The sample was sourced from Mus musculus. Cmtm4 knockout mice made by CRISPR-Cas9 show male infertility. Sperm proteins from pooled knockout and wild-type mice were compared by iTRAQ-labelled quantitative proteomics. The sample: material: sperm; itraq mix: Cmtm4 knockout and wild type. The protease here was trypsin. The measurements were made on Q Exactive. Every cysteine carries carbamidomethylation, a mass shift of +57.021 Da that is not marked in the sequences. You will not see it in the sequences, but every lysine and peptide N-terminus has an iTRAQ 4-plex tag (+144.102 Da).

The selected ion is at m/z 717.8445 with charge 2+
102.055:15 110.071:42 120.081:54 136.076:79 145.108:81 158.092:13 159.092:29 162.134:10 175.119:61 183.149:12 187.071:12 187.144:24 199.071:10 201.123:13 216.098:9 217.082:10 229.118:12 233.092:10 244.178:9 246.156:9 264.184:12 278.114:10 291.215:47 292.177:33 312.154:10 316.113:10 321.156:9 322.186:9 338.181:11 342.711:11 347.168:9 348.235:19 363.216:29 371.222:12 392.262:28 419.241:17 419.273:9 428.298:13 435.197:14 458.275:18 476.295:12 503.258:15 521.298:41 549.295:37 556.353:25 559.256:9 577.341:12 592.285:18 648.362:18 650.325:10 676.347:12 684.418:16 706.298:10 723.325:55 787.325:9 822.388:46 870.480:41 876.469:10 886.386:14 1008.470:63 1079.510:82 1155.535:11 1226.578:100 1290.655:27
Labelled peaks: 175.119: y1, 338.181: y2, 787.325: y6, 886.386: y7, 292.177: b1, 363.216: b2, 549.295: b3, 648.362: b4, 158.092: y1-NH3, 321.156: y2-NH3, 435.197: y3-NH3, 723.325: y6-CH4SO, 822.388: y7-CH4SO, 1008.470: y8-CH4SO, 1079.510: b8-H2O, 264.184: a1, 521.298: a3, 120.081: immonium F, 136.076: immonium Y, 159.092: immonium W, 145.108: intact tag
Best candidate: FAWVM[+15.9949]GMNYR
How sure: about even
Lower-ranked matches: FAWVMGM[+15.9949]NYR, about even
Same sequence; the site is what is uncertain.
Protein match: Ciliary microtubule inner protein 2A (Cimip2a, Q9D4K5); Location: 228-237; Protein's organism: Mus musculus